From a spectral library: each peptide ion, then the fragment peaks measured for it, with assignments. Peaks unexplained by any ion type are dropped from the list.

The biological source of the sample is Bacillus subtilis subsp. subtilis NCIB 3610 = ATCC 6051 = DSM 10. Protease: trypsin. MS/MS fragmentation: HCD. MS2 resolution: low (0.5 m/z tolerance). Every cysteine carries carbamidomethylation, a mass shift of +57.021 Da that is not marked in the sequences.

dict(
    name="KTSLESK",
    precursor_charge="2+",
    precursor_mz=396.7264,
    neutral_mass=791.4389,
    mz_values=[212.1,213.1,230.1,234.1,300.1,345.1,363.2,413.1,476.2,541.1,542.1,545.1,559.2,563.2,564.2,628.2,646.2,664.2,665.3],
    intensity_values=[5,10,3,67,4,11,11,9,10,4,5,4,9,47,8,4,16,100,17],
    ion=["b2-H2O","b2-NH3","b2","y2","b3-NH3","y3-H2O","y3","b4-NH3","y4","b5-H2O","b5-NH3","y5-H2O","b5","y5","y5 isotope","b6-H2O","b6","y6","y6 isotope"]
)
How sure: near certain, 99%

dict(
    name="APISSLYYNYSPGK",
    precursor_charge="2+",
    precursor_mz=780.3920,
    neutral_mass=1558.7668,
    mz_values=[204.1,282.2,301.2,388.2,551.2,648.2,665.4,771.4,828.3],
    intensity_values=[14,27,75,32,17,14,100,15,15],
    ion=["y2","b3","y3","y4","y5","y6-NH3","y6","precursor-H2O(2+)","y7"]
)
How sure: near certain, 99%

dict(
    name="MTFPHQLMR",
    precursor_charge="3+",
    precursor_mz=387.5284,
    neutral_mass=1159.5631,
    mz_values=[205.1,215.1,233.1,274.1,306.2,342.8,391.4,419.3,464.8,506.2,530.2,547.2,548.2,684.3,685.3,781.3,782.3],
    intensity_values=[11,5,6,6,8,98,100,18,10,13,7,59,18,29,10,53,18],
    ion=["a2","b2-H2O","b2","y4(2+)","y2","y5(2+)","y6(2+)","y3","y7(2+)","y8-H2O(2+)","y4-NH3","y4","y4 isotope","y5","y5 isotope","y6","y6 isotope"]
)
How sure: near certain, 99%

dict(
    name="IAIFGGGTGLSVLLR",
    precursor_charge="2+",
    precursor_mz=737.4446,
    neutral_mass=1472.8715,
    mz_values=[288.1,298.2,401.2,587.3,757.4,858.6,915.6,972.5,973.6,1029.6,1030.7,1176.7,1177.7],
    intensity_values=[14,34,15,21,27,22,15,34,13,100,36,90,32],
    ion=["y2","b3","y3","y5","y7","y8","y9","y10","y10 isotope","y11","y11 isotope","y12","y12 isotope"]
)
How sure: near certain, 99%